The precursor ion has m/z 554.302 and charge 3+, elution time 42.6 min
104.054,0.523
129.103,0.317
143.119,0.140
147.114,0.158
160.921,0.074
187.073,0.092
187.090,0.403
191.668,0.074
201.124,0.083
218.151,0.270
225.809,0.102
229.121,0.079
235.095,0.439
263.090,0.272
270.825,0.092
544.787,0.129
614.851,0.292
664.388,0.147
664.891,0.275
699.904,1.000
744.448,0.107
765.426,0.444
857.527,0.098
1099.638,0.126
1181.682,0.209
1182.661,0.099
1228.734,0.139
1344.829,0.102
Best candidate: MMAVEELLRLAGEAK
Est. probability: 99%
Modified residues: none | Elemental formula: C71H125N19O22S2 | Explained intensity: 71% | Bonds covered: 9 of 14 | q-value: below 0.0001 | Protein match: Twitching mobility protein (DEACI_1537, A0A8S0WP09) | Position in protein: 1-15 | Organism: Acididesulfobacillus acetoxydans
Interpreted peaks: {"104.054": "M immonium", "129.103": "y1-H2O", "147.114": "y1", "187.073": "internal-GE", "201.124": "y2-NH3", "218.151": "y2", "229.121": "y5-H2O++", "235.095": "a2", "263.090": "b2", "614.851": "y11++", "664.388": "y12++", "699.904": "y13++", "744.448": "y7", "765.426": "y14++", "857.527": "y8", "1099.638": "y10"}

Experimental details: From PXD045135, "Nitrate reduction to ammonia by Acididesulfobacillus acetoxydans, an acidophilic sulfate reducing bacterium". Sample source (organism): Acididesulfobacillus acetoxydans. Recorded for this sample: strain: DSM 29876; material: cells; medium: anoxic basal medium with glycerol and yeast extract; time: mid-exponential phase; treatment: sulfate as electron acceptor (20 mM sulfate). Protein digestion was performed with trypsin. The fragmentation method was HCD, and the measurements were made on Orbitrap Exploris 480.